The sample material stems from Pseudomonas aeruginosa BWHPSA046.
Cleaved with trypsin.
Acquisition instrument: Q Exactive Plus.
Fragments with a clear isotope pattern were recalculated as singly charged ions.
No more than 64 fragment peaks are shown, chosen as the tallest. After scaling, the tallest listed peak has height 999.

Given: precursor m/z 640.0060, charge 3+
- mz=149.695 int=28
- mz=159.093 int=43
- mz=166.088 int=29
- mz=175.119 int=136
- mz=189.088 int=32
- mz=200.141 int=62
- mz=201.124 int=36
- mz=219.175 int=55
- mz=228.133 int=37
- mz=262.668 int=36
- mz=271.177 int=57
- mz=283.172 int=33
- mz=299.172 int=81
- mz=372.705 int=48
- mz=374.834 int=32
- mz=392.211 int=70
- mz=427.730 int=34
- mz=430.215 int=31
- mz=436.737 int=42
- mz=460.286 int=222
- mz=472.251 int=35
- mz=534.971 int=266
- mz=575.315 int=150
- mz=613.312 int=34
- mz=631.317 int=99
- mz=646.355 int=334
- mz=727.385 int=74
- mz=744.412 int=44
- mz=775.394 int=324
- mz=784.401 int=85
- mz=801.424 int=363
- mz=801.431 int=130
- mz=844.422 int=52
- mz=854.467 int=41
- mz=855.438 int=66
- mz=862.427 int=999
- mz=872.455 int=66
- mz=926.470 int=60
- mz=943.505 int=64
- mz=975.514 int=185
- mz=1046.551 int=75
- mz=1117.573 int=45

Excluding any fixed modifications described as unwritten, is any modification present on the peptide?
No modification to report.

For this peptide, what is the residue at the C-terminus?
It is arginine (R).

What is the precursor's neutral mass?
(m/z − 1.00728) × 3 = 1916.996 Da.

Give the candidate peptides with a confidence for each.
QVAFANLGAALSEADTALR, confident

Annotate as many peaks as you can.
175.119	y1
200.141	a2
201.124	internal LS
228.133	b2
271.177	a3
299.172	b3
460.286	y4
575.315	y5
613.312	b6-H2O
631.317	b6
646.355	y6
727.385	b7-NH3
744.412	b7
775.394	y7
784.401	b8-NH3
801.424	b8
844.422	y8-H2O
854.467	b9-H2O
855.438	b9-NH3
862.427	y8
872.455	b9
926.470	b10-NH3
943.505	b10
975.514	y9
1046.551	y10
1117.573	y11

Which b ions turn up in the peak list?
b2, b3, b6, b7, b8, b9 and b10.

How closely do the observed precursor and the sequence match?
Theoretical m/z 640.0058; mass error +0.3 ppm.

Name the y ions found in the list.
y1, y4, y5, y6, y7, y8, y9, y10 and y11.